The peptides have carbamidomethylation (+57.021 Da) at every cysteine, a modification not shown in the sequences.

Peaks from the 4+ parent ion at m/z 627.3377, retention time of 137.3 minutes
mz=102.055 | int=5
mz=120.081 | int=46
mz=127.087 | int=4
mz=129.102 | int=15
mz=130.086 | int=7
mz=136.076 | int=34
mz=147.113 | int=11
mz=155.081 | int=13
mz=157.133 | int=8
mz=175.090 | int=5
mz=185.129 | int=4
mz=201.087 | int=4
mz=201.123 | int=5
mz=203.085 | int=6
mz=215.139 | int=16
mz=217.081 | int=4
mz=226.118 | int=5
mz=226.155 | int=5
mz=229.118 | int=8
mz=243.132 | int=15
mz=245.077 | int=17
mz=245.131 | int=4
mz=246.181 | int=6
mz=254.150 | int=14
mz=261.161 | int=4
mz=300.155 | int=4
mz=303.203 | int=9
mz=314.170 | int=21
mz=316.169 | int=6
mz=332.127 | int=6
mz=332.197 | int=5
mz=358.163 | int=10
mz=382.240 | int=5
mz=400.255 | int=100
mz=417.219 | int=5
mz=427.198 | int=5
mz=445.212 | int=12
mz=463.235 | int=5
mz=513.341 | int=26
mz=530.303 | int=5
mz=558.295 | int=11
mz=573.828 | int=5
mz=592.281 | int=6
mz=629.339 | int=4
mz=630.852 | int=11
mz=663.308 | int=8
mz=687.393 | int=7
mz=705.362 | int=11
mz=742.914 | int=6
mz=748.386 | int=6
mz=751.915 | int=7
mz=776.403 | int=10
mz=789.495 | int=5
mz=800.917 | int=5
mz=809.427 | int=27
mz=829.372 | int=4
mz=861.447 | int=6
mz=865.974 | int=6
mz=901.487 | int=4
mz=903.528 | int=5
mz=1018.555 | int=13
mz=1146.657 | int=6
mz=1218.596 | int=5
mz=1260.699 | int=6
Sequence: LEAMLFAIDEINKDNYLLPGVK - 0.99
Formula: C115H184N26O34S
Theoretical neutral mass: 2505.3189 Da
Explained intensity: 92%
Bonds covered: 19 of 21
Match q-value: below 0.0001
Protein: Metabotropic glutamate receptor 3 (Grm3, Q9QYS2)
Taxon: Mus musculus
Measured neutral mass: 2505.322 Da
Marked peaks:
mz=102.055 | int=5 | assignment=Imm-E
mz=120.081 | int=46 | assignment=Imm-F
mz=127.087 | int=4 | assignment=internal-PG-CO
mz=129.102 | int=15 | assignment=y(1)-H2O
mz=130.086 | int=7 | assignment=y(1)-NH3
mz=136.076 | int=34 | assignment=Imm-Y
mz=147.113 | int=11 | assignment=y(1)
mz=155.081 | int=13 | assignment=internal-PG
mz=157.133 | int=8 | assignment=internal-AI-CO
mz=175.090 | int=5 | assignment=internal-AM-CO
mz=185.129 | int=4 | assignment=internal-AI
mz=201.087 | int=4 | assignment=internal-EA
mz=201.123 | int=5 | assignment=internal-ID-CO
mz=203.085 | int=6 | assignment=internal-AM
mz=215.139 | int=16 | assignment=a(2)
mz=217.081 | int=4 | assignment=internal-DE-CO
mz=226.118 | int=5 | assignment=unknown
mz=226.155 | int=5 | assignment=unknown
mz=229.118 | int=8 | assignment=internal-ID
mz=243.132 | int=15 | assignment=b(2)
mz=245.077 | int=17 | assignment=internal-DE
mz=245.131 | int=4 | assignment=internal-ML
mz=246.181 | int=6 | assignment=y(2)
mz=254.150 | int=14 | assignment=internal-PGV
mz=261.161 | int=4 | assignment=internal-LF
mz=300.155 | int=4 | assignment=internal-AID
mz=303.203 | int=9 | assignment=y(3)
mz=314.170 | int=21 | assignment=b(3)
mz=316.169 | int=6 | assignment=internal-AML
mz=332.127 | int=6 | assignment=internal-EAM
mz=332.197 | int=5 | assignment=internal-LFA
mz=358.163 | int=10 | assignment=internal-IDE
mz=382.240 | int=5 | assignment=unknown
mz=400.255 | int=100 | assignment=y(4)
mz=417.219 | int=5 | assignment=a(4)
mz=427.198 | int=5 | assignment=b(4)-H2O
mz=445.212 | int=12 | assignment=b(4)
mz=463.235 | int=5 | assignment=internal-AMLF
mz=513.341 | int=26 | assignment=y(5)
mz=530.303 | int=5 | assignment=a(5)
mz=558.295 | int=11 | assignment=b(5)
mz=573.828 | int=5 | assignment=y(10) 2+
mz=592.281 | int=6 | assignment=unknown
mz=629.339 | int=4 | assignment=unknown
mz=630.852 | int=11 | assignment=y(11) 2+
mz=663.308 | int=8 | assignment=unknown
mz=687.393 | int=7 | assignment=y(12) 2+
mz=705.362 | int=11 | assignment=b(6)
mz=742.914 | int=6 | assignment=y(13)-H2O 2+
mz=748.386 | int=6 | assignment=unknown
mz=751.915 | int=7 | assignment=y(13) 2+
mz=776.403 | int=10 | assignment=b(7)
mz=789.495 | int=5 | assignment=y(7)
mz=800.917 | int=5 | assignment=y(14)-NH3 2+
mz=809.427 | int=27 | assignment=y(14) 2+
mz=829.372 | int=4 | assignment=unknown
mz=861.447 | int=6 | assignment=unknown
mz=865.974 | int=6 | assignment=y(15) 2+
mz=901.487 | int=4 | assignment=y(16) 2+
mz=903.528 | int=5 | assignment=y(8)
mz=1018.555 | int=13 | assignment=y(9)
mz=1146.657 | int=6 | assignment=y(10)
mz=1218.596 | int=5 | assignment=unknown
mz=1260.699 | int=6 | assignment=y(11)

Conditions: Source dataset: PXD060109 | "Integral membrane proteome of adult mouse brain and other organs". This sample is of Mus musculus origin. Proteins were proteolysed with trypsin.